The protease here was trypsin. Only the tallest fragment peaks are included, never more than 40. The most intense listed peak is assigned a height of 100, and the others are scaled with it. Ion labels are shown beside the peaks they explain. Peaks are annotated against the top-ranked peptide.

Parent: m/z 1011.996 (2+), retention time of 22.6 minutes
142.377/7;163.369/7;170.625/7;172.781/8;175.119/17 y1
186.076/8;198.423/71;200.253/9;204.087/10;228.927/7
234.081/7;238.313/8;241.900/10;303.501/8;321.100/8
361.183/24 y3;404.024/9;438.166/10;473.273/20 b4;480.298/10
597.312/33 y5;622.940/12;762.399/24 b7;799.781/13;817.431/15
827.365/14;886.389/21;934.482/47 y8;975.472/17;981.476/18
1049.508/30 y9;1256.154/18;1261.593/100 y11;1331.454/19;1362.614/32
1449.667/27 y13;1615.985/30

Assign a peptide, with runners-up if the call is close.
- KKTDTSTPDDSHLHVGER (confidence 0.99)

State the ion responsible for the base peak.
That peak, m/z 1261.593, is y11: the last 11 residues (PDDSHLHVGER), charge 1+.

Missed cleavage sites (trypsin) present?
After K1 and K2; 2 in total.

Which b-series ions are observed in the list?
b4 and b7.

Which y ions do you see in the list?
y1, y3, y5, y8, y9, y11 and y13.